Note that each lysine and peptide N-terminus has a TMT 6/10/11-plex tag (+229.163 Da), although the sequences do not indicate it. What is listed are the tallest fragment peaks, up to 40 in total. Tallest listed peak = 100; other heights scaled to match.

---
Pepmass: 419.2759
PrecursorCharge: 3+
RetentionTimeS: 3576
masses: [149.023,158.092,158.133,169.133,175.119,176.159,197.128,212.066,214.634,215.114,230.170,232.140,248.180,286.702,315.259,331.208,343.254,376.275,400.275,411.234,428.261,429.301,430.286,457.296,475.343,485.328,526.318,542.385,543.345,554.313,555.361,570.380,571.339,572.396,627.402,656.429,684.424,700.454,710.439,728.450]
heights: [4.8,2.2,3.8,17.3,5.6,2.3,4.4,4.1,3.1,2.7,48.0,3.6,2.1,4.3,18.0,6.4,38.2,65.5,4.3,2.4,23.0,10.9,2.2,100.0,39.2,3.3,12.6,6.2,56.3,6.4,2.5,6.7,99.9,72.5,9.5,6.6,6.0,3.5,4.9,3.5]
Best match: INNLPVK, good
Cleavages seen: 6 of 6 | Neutral mass: 1254.806 Da | Residues the ladder does not order: none
Fragment ions: 376.275 -> y1, 475.343 -> y2, 572.396 -> y3, 286.702 -> y3++, 343.254 -> b1, 457.296 -> b2, 571.339 -> b3, 684.424 -> b4, 554.313 -> b3-NH3, 315.259 -> a1, 429.301 -> a2, 543.345 -> a3, 656.429 -> a4, 169.133 -> int. PV-CO, 197.128 -> int. PV, 230.170 -> whole tag

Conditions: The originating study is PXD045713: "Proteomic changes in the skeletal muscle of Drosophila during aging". Biological source: Drosophila melanogaster. Sample conditions: run type: fraction series; strain: w1118; material: thorax (skeletal muscle), male; mixed conditions: age 1 week and 8 weeks; fraction: 6. Proteins were cut into peptides with trypsin. Fragmentation was carried out by HCD, with Orbitrap Fusion as the instrument.